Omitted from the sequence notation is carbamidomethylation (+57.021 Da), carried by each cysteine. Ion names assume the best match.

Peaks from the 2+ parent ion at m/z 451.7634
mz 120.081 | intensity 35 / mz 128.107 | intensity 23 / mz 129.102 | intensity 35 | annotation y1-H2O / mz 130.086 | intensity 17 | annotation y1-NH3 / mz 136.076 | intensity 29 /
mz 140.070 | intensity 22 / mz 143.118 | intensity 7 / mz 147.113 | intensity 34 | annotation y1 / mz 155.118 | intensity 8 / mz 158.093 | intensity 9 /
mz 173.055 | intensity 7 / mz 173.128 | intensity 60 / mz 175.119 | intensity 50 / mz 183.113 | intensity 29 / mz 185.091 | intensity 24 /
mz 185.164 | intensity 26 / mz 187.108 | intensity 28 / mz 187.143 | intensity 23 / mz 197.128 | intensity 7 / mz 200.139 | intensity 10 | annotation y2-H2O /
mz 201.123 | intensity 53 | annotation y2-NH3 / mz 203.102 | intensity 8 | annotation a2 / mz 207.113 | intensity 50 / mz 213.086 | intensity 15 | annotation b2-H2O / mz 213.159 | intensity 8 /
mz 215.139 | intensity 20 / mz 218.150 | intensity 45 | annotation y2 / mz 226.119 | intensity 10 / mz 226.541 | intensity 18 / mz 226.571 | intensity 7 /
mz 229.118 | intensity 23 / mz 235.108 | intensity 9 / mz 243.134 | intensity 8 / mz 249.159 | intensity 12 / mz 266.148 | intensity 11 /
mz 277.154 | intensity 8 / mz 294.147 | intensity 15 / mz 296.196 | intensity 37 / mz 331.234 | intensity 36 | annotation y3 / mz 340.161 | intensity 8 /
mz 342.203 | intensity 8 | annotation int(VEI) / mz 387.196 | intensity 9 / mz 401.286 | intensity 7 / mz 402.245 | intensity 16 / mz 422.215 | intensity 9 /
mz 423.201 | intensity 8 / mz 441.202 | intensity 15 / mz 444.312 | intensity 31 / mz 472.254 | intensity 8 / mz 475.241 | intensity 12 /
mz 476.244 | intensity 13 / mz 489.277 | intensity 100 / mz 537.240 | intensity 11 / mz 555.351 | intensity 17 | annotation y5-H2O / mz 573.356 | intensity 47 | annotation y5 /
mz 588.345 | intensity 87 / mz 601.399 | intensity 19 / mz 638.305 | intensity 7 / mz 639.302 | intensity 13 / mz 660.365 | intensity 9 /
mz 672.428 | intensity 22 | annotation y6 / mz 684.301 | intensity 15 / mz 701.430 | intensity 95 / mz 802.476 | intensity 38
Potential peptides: {"ETVEILAK": "99%"}
Formula: C40H71N9O14
Mass error: +0.2 ppm
Share of listed intensity explained: 23%
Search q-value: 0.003
From protein: Ornithine carbamoyltransferase (argF, A0ABX5QQI8)
Position in protein: 113-120
Protein's organism: Fervidobacterium changbaicum

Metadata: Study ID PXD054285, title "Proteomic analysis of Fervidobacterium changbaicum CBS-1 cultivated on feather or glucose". The sample under study is from Fervidobacterium changbaicum. Recorded for this sample: strain: CBS-1; genome: CP026721. Digestion was done with trypsin. Which instrument? Orbitrap Exploris 480.